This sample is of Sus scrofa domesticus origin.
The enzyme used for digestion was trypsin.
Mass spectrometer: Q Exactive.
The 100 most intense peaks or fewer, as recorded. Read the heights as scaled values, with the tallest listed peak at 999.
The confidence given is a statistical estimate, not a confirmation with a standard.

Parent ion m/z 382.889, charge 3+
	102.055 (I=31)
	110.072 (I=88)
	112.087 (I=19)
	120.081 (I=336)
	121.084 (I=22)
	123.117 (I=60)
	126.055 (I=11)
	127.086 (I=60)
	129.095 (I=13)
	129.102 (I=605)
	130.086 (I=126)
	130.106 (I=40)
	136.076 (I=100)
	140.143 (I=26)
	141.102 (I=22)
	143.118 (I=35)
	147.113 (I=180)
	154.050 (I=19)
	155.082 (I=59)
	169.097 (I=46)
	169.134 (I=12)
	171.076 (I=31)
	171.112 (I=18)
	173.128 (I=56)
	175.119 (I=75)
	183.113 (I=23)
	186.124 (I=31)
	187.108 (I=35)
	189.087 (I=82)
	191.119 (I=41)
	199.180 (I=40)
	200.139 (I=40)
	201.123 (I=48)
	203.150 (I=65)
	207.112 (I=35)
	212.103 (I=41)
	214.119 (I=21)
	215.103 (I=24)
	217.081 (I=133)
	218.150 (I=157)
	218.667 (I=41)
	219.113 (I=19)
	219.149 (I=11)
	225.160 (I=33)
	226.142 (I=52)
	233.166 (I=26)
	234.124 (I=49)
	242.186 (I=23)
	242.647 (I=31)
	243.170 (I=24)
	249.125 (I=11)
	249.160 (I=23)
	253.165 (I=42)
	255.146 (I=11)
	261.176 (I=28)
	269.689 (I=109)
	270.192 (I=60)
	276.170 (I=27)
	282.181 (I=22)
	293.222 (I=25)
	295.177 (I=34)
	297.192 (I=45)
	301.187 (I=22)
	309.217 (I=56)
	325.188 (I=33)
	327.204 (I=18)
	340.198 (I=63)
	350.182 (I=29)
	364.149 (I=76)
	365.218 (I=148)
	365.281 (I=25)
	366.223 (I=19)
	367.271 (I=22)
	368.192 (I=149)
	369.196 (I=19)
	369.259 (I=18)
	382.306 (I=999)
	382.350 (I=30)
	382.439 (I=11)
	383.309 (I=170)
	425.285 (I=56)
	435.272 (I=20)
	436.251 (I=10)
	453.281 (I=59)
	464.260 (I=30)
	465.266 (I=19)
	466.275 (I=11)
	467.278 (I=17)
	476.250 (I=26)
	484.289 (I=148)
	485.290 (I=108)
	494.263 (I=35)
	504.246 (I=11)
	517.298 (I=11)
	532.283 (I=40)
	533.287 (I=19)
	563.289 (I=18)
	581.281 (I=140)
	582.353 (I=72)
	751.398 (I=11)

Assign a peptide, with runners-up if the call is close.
{"LKGPGISEFAK": "high"}

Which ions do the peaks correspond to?
147.113 → y1
218.150 → y2
365.218 → y3
183.113 → y3++
494.263 → y4
751.398 → y7
242.186 → b2
453.281 → b5
327.204 → b7++
129.102 → y1-H2O
130.086 → y1-NH3
200.139 → y2-H2O
201.123 → y2-NH3
476.250 → y4-H2O
225.160 → b2-NH3
282.181 → b3-NH3
141.102 → b3-H2O++
435.272 → b5-H2O
436.251 → b5-NH3
425.285 → a5
212.103 → GPG internal
325.188 → GPGI internal
340.198 → KGPG internal
364.149 → SEF internal
102.055 → immonium E
120.081 → immonium F
121.084 → immonium F isotope
130.106 → y1-H2O isotope
366.223 → y3 isotope

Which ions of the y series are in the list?
y1, y2, y3, y4 and y7.

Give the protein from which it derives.
Ectonucleoside triphosphate diphosphohydrolase 1 (ENTPD1, Q9MYU4), residues 86 to 96 (not unique: other genes encoding it, 7).

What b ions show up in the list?
b2, b5 and b7.